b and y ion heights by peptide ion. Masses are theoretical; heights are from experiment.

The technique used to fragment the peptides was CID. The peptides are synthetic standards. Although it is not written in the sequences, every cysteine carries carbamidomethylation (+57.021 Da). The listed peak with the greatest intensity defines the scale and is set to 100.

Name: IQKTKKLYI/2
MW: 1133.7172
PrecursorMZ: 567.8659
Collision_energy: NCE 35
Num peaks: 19
242.150 14 b2
295.165 9 y2
300.197 2 b5++
332.723 2 y5++
364.245 2 b6++
370.245 4 b3
383.247 2 y6++
408.249 3 y3
420.787 11 b7++
447.295 9 y7++
471.293 6 b4
502.319 100 b8++
511.324 46 y8++
536.344 19 y4
664.439 5 y5
727.482 4 b6
765.487 17 y6
840.567 15 b7
893.582 34 y7

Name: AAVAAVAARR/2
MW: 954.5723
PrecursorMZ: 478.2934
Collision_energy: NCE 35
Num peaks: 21
143.081 10 b2
175.119 79 y1
242.150 64 b3
286.685 13 y5++
313.187 49 b4
322.204 17 y6++
331.220 7 y2
357.722 40 y7++
384.224 73 b5
402.257 23 y3
407.256 54 y8++
442.775 20 y9++
473.294 16 y4
483.293 6 b6
554.330 12 b7
572.363 36 y5
625.367 8 b8
643.400 28 y6
714.437 25 y7
781.468 100 b9
813.505 2 y8

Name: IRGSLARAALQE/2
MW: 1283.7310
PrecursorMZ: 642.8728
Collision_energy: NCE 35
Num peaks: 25
270.192 16 b2
276.119 5 y2
377.738 15 b7++
379.711 2 y7++
389.203 4 y3
413.256 5 b8++
414.246 3 b4
448.775 13 b9++
460.240 2 y4
505.317 17 b10++
508.280 1 y10++
527.330 6 b5
531.277 2 y5
569.346 100 b11++
586.331 13 y11++
598.367 11 b6
687.378 6 y6
754.468 4 b7
758.416 11 y7
825.505 2 b8
871.500 8 y8
958.532 10 y9
1009.627 1 b10
1015.553 90 y10
1137.685 2 b11

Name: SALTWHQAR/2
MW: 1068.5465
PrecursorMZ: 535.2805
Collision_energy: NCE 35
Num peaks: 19
159.076 4 b2
175.119 5 y1
246.156 10 y2
256.140 7 y4++
272.160 10 b3
349.180 14 y5++
373.208 19 b4
374.215 40 y3
399.704 49 y6++
456.246 97 y7++
491.764 12 y8++
511.274 100 y4
559.287 4 b5
696.346 18 b6
697.353 93 y5
798.401 67 y6
824.405 10 b7
895.442 7 b8
911.485 11 y7

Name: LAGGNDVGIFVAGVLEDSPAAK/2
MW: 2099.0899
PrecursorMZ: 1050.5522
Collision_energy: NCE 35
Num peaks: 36
386.240 11 y4
413.214 1 b5
473.272 14 y5
528.241 7 b6
529.280 1 y11++
578.814 1 y12++
588.299 12 y6
627.310 10 b7
652.348 2 y13++
684.331 6 b8
717.341 24 y7
797.415 18 b9
830.425 49 y8
844.449 2 y17++
901.470 3 y18++
929.494 11 y9
944.484 11 b10
958.492 15 y20++
986.515 68 y10
994.010 3 y21++
1057.552 17 y11
1114.589 13 b12
1156.621 37 y12
1171.611 4 b13
1270.679 17 b14
1303.689 100 y13
1383.763 6 b15
1416.773 8 y14
1473.795 66 y15
1512.806 5 b16
1572.863 12 y16
1627.833 10 b17
1687.890 5 y17
1714.865 5 b18
1858.954 1 y19
1953.992 3 b21

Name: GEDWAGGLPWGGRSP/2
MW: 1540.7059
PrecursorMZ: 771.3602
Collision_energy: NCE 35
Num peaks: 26
302.098 2 b3
359.204 1 y3
416.225 4 y4
473.247 17 y5
488.178 2 b4
559.215 9 b5
616.236 4 b6
620.815 7 y12++
659.326 4 y6
670.313 3 b13++
673.258 5 b7
678.328 6 y13++
713.829 33 b14++
742.849 6 y14++
756.379 100 y7
786.342 32 b8
869.463 7 y8
883.394 3 b9
926.484 8 y9
983.506 30 y10
1054.543 11 y11
1069.474 10 b10
1126.495 4 b11
1183.517 2 b12
1339.618 5 b13
1426.650 2 b14

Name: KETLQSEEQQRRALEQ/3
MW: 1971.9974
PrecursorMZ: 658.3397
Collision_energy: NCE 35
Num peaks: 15
258.145 2 b2
514.783 5 y8++
579.305 5 y9++
616.341 2 y5
643.826 2 y10++
687.367 8 b6
751.371 15 y12++
807.913 18 y13++
816.410 1 b7
849.450 11 b14++
858.437 84 y14++
900.501 1 y7
913.971 29 b15++
922.958 100 y15++
945.452 1 b8

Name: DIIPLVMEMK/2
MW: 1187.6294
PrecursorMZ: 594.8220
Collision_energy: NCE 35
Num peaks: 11
229.118 19 b2
342.202 24 b3
407.196 2 y3
424.224 10 y7++
480.766 13 y8++
538.236 3 y4
637.305 1 y5
651.408 2 b6
782.448 2 b7
847.442 100 y7
960.526 17 y8